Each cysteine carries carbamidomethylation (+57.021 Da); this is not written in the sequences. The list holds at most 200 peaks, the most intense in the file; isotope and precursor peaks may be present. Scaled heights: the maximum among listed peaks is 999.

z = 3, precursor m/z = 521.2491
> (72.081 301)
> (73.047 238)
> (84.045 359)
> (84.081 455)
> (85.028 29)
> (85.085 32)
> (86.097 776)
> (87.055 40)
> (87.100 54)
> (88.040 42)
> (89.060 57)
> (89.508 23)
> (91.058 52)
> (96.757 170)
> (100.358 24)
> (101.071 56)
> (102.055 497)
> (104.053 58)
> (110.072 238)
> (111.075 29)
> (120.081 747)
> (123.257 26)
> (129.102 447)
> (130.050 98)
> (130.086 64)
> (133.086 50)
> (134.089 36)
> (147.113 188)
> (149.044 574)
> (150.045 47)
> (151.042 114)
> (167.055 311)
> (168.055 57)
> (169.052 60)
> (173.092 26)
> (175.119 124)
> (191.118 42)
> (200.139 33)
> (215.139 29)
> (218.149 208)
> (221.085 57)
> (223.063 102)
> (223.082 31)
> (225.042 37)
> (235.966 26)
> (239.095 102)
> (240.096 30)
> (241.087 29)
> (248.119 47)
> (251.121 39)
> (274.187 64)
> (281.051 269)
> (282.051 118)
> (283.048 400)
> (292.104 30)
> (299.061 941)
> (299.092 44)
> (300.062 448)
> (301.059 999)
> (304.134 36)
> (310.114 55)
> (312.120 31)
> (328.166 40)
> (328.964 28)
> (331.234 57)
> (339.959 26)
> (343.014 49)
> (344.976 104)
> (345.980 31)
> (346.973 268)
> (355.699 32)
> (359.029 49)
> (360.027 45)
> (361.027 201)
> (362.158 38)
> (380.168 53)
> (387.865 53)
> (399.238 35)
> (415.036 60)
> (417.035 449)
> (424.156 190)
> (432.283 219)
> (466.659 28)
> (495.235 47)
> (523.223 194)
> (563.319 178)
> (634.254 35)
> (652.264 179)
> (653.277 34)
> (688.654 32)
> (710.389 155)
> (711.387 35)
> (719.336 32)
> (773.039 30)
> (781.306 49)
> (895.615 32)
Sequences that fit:
1. DGHNVEEAFMTLAK 99%
Modifications: none | Calculated mass: 1560.7242 Da | Precursor error: +0.8 ppm | Intensity explained: 43% | Residues whose order the peaks leave open: D1-H3
Annotated peaks:
* 72.081 = imm(V)
* 84.045 = imm(E-H2O)
* 84.081 = imm(K-NH3)
* 85.085 = imm(K-NH3) iso1
* 86.097 = imm(L/I)
* 87.055 = imm(N)
* 87.100 = imm(L/I) iso1
* 88.040 = a1
* 102.055 = imm(E)
* 104.053 = imm(M)
* 110.072 = imm(H)
* 111.075 = imm(H) iso1
* 120.081 = imm(F)
* 129.102 = y1-H2O
* 130.086 = y1-NH3
* 147.113 = y1
* 200.139 = y2-H2O
* 218.149 = y2
* 292.104 = b3-H2O
* 310.114 = b3
* 331.234 = y3
* 355.699 = y6++
* 424.156 = b4
* 432.283 = y4
* 523.223 = b5
* 563.319 = y5
* 634.254 = b6-H2O
* 652.264 = b6
* 710.389 = y6
* 711.387 = y6 iso1
* 781.306 = b7

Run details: This one is from Trichoplax sp. H2. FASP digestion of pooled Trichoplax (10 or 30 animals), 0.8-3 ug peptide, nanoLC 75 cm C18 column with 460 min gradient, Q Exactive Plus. Experimental condition: material: whole animals. Digestion of the proteins employed trypsin. Spectra were acquired by HCD fragmentation.